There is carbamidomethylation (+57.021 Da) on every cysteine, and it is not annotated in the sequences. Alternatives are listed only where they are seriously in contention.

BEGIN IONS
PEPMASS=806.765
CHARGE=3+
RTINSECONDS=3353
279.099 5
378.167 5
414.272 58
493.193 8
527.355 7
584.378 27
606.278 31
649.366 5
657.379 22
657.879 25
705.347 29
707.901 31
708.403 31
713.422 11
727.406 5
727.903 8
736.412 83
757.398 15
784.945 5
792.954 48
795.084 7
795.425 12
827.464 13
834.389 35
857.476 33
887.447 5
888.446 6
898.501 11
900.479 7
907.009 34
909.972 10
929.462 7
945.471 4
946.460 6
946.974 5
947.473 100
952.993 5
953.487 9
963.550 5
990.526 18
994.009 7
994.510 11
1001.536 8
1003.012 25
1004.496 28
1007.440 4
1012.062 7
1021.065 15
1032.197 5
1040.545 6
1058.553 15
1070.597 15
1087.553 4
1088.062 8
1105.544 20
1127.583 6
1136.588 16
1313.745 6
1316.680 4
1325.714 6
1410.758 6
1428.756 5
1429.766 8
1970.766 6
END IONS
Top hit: DYVDIVEIGTPIIYNEGLPAVK, probability 0.99
Modified residues: none
Elemental formula: C112H176N24O35
Calculated mass: 2417.2730 Da
Bonds covered: 15 of 21
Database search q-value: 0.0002
Taxon: Staphylococcus aureus
Peak identities: b8 at 947.473, y14(2+) at 736.412, y4 at 414.272, y15(2+) at 792.954, b7 at 834.389, y17(2+) at 907.009, y16(2+) at 857.476, y13(2+) 13C at 708.403, y13(2+) at 707.901, b5 at 606.278, b6 at 705.347, b9 at 1004.496, y6 at 584.378, y12(2+) 13C at 657.879, y12(2+) at 657.379, b10 at 1105.544, y9 at 990.526, y20(2+) at 1070.597, y19(2+) at 1021.065, y8 at 827.464, y7 at 713.422, y17-NH3(2+) at 898.501, y14-NH3(2+) at 727.903, b4 at 493.193, y19-H2O(2+) at 1012.062, y5 at 527.355, b8-H2O at 929.462, b13-H2O at 1410.758, y12 at 1313.745, b2 at 279.099, y18(2+) at 963.550, b3 at 378.167, y14-H2O(2+) at 727.406, b13 at 1428.756

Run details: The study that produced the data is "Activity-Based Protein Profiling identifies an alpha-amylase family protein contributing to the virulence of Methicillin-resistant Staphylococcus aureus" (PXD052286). Organism of origin: Staphylococcus aureus. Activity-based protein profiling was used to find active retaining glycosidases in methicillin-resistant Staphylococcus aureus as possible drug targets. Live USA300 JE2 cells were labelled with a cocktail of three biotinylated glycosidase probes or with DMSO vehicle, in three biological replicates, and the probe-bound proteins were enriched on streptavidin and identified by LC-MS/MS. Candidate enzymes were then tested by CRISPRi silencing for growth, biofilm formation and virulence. Sample conditions: strain: USA300 JE2; material: cells; medium: tryptic soy agar with 100 mM MgCl2; time: 24 h growth; extract: streptavidin enrichment of probe-labelled proteins. Enzyme: trypsin. Instrument = LTQ Orbitrap; fragmentation = CID.